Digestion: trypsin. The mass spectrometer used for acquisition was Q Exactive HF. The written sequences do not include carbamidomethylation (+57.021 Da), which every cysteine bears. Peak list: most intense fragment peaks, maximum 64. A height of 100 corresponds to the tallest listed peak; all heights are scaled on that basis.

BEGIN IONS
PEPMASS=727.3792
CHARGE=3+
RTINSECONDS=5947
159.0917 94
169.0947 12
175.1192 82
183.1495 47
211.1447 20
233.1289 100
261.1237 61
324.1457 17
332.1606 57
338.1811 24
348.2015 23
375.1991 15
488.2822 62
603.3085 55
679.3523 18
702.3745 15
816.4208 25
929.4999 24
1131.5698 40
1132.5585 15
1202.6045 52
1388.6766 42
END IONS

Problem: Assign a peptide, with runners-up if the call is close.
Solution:
- IPYAPIHWASDINVDLAER, probability 0.99

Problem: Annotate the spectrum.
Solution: y1 175.1192 | y3 375.1991 | y4 488.2822 | y5 603.3085 | y6 702.3745 | y7 816.4208 | y8 929.4999 | y10 1131.5698 | y11 1202.6045 | y12 1388.6766 | b2 211.1447 | a2 183.1495 | PY-CO internal 233.1289 | PY internal 261.1237 | HW internal 324.1457 | PYA internal 332.1606 | PIH internal 348.2015 | PYAPIH internal 679.3523 | Imm-W 159.0917

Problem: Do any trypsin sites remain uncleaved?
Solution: No, none.

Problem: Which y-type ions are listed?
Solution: y1, y3, y4, y5, y6, y7, y8, y10, y11 and y12.